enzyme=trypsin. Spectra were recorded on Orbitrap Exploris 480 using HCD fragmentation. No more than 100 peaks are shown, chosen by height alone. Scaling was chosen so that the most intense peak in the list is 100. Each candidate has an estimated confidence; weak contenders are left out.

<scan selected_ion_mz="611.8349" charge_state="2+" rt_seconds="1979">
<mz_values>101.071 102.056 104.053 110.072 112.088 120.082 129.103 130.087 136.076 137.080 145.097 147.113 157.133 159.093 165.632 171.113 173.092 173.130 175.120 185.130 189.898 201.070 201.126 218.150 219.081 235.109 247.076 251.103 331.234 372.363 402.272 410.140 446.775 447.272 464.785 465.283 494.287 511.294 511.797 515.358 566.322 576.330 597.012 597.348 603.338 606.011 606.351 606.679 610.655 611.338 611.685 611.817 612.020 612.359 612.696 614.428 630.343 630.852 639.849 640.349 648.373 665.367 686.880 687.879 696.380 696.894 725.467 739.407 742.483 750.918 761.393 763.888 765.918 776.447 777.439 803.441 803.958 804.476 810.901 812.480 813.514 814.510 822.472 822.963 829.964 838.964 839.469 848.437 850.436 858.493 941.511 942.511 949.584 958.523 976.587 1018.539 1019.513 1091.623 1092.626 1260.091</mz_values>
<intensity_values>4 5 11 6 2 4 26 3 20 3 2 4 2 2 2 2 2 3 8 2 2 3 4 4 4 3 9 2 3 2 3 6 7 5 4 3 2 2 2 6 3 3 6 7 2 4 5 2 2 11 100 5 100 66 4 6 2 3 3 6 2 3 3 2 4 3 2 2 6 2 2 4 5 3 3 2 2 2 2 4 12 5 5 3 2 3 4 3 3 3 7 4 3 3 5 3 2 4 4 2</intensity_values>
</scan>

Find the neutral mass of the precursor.
The value is 1221.655 Da, the product of (m/z − 1.00728) and 2.

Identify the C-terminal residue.
Residue: lysine (K).

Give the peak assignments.
Imm-Q 101.071
Imm-M 104.053
y1-H2O 129.103
y1-NH3 130.087
Imm-Y 136.076
Imm-Y+i 137.080
y1 147.113
y2-NH3 201.126
y2 218.150
a2 219.081
b2 247.076
y3 331.234
y4 402.272
b3 410.140
y5 515.358
y6 614.428
y7-NH3 725.467
y7 742.483
y8 813.514
y9 976.587
y10 1091.623
y10+i 1092.626

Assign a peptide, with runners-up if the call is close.
1. MDYAQVLALAK 99%

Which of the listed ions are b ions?
b2 and b3.

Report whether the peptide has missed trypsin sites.
No, none.

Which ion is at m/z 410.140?
m/z 410.140 is identified as b3, representing the first 3 residues (MDY), charge 1+.